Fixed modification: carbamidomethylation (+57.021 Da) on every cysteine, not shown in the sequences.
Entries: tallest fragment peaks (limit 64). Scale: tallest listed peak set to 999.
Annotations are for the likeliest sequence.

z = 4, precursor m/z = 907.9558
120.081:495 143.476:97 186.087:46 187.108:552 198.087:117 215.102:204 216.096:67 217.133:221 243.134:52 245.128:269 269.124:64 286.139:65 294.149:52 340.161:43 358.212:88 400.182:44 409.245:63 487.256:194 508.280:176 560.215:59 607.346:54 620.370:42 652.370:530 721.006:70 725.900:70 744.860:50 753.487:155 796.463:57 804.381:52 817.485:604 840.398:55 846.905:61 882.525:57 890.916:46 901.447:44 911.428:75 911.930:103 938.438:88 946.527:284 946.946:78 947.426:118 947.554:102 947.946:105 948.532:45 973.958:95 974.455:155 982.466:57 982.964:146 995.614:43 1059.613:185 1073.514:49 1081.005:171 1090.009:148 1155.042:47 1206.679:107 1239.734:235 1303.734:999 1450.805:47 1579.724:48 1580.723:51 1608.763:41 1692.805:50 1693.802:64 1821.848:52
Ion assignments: 294.149 -> y2 +M[+15.9949]K, 508.280 -> y4 +TL, 607.346 -> y5 +V, 817.485 -> y7 +PL, 409.245 -> y7^2, 946.527 -> y8 +E, 1059.613 -> y9 +I, 1206.679 -> y10 +F, 1303.734 -> y11 +P, 652.370 -> y11^2, 1450.805 -> y12 +F, 725.900 -> y12^2, 215.102 -> b2 +DV, 286.139 -> b3 +A, 400.182 -> b4 +N, 560.215 -> b5 +C, 1579.724 -> b14, 1692.805 -> b15 +L, 846.905 -> b15^2, 1821.848 -> b16 +E, 911.428 -> b16^2, 946.946 -> b17^2 +A, 982.466 -> b18^2 +A, 1090.009 -> b20^2 +NT, 753.487 -> y7-CH4SO, 882.525 -> y8-CH4SO, 995.614 -> y9-CH4SO, 1239.734 -> y11-CH4SO, 620.370 -> y11-CH4SO^2, 938.438 -> b17-NH3^2, 973.958 -> b18-NH3^2, 1081.005 -> b20-H2O^2, 187.108 -> a2, 186.087 -> int AN, 198.087 -> int NT-H2O, 216.096 -> int NT, 217.133 -> int FP-CO, 243.134 -> int LE, 245.128 -> int FP, 358.212 -> int PFI, 487.256 -> int PFIE, 120.081 -> imm F, 911.930 -> b16^2 M+1, 974.455 -> b18-NH3^2 M+1, 1580.723 -> b14 M+1, 1693.802 -> b15 M+1
First choice: DVANCLFTALSHSYLEAANTFPFIEPLVTLM[+15.9949]K (99%)
PTMs: oxidation on M31
Theoretical neutral mass: 3627.7993 Da
Matched intensity: 86%
Bond coverage: 18 of 31
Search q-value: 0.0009
Measured neutral mass: 3627.794 Da
Order not fixed by the main ion series: D1-V2, L6-Y14, N19-T20, P26-L27, T29-L30, M31-K32

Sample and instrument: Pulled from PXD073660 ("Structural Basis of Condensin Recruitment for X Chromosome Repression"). The biological source of the sample is Caenorhabditis elegans. Conditions of this sample: treatment: BS3 cross-linking; dose: 0.5 mM BS3; extract: in-gel trypsin digest of cross-linked bands. Proteins were proteolysed with trypsin. The spectra were recorded on Orbitrap Ascend.